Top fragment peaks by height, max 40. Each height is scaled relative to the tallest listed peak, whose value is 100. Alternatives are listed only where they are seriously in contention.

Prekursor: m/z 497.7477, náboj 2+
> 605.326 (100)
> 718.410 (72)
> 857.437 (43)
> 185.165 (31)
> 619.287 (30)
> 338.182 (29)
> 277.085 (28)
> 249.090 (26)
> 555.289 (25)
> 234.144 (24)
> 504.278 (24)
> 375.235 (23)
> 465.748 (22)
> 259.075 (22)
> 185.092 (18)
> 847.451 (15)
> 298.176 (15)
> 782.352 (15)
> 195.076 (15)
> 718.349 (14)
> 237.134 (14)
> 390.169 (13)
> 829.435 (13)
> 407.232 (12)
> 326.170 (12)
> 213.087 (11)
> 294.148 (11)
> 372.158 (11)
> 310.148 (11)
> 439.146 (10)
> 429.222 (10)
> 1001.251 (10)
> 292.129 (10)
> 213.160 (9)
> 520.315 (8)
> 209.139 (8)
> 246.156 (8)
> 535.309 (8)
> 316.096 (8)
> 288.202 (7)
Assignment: M[Oxidation]ELTESIR
Assignment confidence: confident, 99%
Other possibilities: none
Modified residues: oxidation on M1; Monoisotopic mass: 993.4801 Da; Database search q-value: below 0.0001; Organism: Chlorobaculum tepidum; Precursor neutral mass: 993.481 Da; Order not shown by the fragments: I7-R8
Fragment assignments: {"605.326": "y_5", "718.410": "y_6", "277.085": "b_2", "249.090": "a_2", "504.278": "y_4", "375.235": "y_3", "465.748": "parent-CH4SO^2", "259.075": "b_2-H2O", "847.451": "y_7", "390.169": "b_3", "829.435": "y_7-H2O", "326.170": "b_3-CH4SO", "213.087": "b_2-CH4SO", "372.158": "b_3-H2O", "288.202": "y_2"}

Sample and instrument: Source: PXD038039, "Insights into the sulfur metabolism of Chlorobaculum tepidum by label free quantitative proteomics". Organism(s): Chlorobaculum tepidum TLS. Conditions of this sample: material: whole cell lysate; time: 20 hours post incubation. The protease here was trypsin. MS/MS fragmentation: HCD.